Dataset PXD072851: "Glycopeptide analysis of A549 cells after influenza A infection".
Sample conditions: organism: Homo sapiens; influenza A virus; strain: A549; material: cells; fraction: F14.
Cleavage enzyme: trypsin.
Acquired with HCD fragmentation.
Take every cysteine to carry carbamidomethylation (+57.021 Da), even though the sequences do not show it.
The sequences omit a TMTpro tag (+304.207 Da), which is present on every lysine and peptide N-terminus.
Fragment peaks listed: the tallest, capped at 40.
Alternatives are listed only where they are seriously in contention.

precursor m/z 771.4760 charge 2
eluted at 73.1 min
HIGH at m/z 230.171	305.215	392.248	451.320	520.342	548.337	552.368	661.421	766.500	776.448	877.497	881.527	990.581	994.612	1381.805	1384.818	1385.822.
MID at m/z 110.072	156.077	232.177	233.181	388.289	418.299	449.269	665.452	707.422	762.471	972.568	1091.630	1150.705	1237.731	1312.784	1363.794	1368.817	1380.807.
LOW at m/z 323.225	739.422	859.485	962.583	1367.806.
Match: SGVLDTLTK
P(correct): 0.99
Modifications: only the fixed ones | Formula: C56[13C]14H122N12[15N]4O21 | Precursor mass error: +3.4 ppm | Cleavages seen: 8 of 8 | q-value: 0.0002 | From protein: c-Myc-binding protein (MYCBP, Q99417) | Protein positions: 21-29 | Protein's organism: Homo sapiens | Observed mass: 1540.937 Da | Residues the ladder does not order: none
Peak annotations: 451.32 -> y1; 552.37 -> y2; 665.45 -> y3; 766.50 -> y4; 881.53 -> y5; 994.61 -> y6; 1150.71 -> y8; 392.25 -> b1; 449.27 -> b2; 548.34 -> b3; 661.42 -> b4; 776.45 -> b5; 877.50 -> b6; 990.58 -> b7; 1091.63 -> b8; 859.49 -> b6-H2O; 972.57 -> b7-H2O; 520.34 -> a3; 962.58 -> a7; 762.47 -> parent-H2O++; 305.22 -> intact tag